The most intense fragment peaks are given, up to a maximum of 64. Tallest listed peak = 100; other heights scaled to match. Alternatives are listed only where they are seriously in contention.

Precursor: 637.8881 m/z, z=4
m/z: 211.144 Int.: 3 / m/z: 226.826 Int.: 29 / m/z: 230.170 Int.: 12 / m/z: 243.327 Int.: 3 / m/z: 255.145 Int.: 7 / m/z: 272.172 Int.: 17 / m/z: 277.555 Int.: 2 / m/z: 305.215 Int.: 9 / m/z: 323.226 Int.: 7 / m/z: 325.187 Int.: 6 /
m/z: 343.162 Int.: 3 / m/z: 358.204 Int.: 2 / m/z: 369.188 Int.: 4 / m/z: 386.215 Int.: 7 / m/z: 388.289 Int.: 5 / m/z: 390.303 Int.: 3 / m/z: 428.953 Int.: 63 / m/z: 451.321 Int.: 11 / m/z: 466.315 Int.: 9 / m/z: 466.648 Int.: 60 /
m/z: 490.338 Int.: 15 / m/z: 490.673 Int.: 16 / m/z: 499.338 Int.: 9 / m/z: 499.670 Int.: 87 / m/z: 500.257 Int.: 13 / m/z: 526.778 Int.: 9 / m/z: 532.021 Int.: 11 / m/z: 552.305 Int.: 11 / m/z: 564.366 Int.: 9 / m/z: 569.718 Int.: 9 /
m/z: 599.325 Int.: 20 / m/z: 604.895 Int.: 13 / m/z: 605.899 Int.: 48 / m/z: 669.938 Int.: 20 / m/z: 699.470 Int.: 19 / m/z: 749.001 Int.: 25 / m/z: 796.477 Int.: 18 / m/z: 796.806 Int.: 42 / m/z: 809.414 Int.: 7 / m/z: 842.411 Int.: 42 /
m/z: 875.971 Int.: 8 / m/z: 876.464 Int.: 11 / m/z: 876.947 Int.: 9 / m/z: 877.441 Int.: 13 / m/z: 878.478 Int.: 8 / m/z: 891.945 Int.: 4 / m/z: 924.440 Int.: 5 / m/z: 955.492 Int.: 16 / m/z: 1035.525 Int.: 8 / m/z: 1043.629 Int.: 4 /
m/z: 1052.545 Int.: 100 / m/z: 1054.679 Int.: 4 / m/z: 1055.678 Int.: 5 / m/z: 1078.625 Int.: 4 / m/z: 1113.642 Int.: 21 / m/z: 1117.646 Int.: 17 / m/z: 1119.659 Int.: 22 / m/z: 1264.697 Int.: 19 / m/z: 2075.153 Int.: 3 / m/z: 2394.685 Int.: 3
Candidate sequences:
#1 (+304.21)-K(+304.21)K(+304.21)DLVPLNEVNNPR [0.99]
Modified residues: a TMTpro tag on the N-terminus, a TMTpro tag on K1 and a TMTpro tag on K2 | Chemical formula: C95[13C]21H197N25[15N]6O31 | Monoisotopic mass: 2547.5318 Da | Explained intensity: 56% | Backbone bonds with an ion: 9 of 13 | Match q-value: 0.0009 | From protein: Sigma factor sigB regulation protein rsbU (rsbU, Q6MKI6) | Organism: Bdellovibrio bacteriovorus | Precursor neutral mass: 2547.523 Da
Explained peaks: 1052.545 y9; 499.670 b5^3; 428.953 b3^3; 466.648 b4^3; 842.411 y7; 749.001 b5^2; 599.325 y5; 1264.697 y11; 699.470 b4^2; 272.172 y2; 955.492 y8; 500.257 y4; 532.021 b6^3; 305.215 tag ion; 569.718 b7^3; 526.778 y9^2; 1035.525 y9-17; 386.215 y3; 255.145 y2-17; 325.187 internal-PLN; 369.188 y3-17; 211.144 internal-PL; 343.162 internal-NEV

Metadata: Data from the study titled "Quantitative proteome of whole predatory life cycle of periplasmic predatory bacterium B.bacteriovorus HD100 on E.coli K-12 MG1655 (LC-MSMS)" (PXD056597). The sample was taken from Bdellovibrio bacteriovorus HD100. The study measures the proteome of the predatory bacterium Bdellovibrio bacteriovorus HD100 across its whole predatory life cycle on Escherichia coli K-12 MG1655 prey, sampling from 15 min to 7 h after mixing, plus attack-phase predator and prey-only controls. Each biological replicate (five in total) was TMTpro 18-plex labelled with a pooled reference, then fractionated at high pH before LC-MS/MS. Sample details: strain: HD100 and K-12 MG1655; material: cell pellet; genotype: wild type; medium: Ca/HEPES buffer. The sample was digested using trypsin. Spectra from Orbitrap Fusion Lumos.